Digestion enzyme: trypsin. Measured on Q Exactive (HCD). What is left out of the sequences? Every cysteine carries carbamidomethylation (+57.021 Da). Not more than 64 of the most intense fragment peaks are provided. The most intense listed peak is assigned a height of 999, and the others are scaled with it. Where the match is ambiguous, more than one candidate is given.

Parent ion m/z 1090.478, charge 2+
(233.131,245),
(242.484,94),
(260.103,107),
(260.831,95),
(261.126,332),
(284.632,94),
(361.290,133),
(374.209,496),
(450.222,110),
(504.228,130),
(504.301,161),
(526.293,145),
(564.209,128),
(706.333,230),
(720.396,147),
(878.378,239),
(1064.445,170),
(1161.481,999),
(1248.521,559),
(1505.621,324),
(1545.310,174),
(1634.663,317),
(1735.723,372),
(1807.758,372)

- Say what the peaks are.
  233.131 is a2; 261.126 is b2; 374.209 is b3; 706.333 is y6; 878.378 is y8; 1064.445 is y10; 1161.481 is y11; 1248.521 is y12; 1505.621 is y14; 1634.663 is y15; 1735.723 is y16

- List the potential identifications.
  #1 M[Oxidation]LLATEEQSPGEGDGNCVTR [99%]

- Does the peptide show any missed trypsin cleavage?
  No.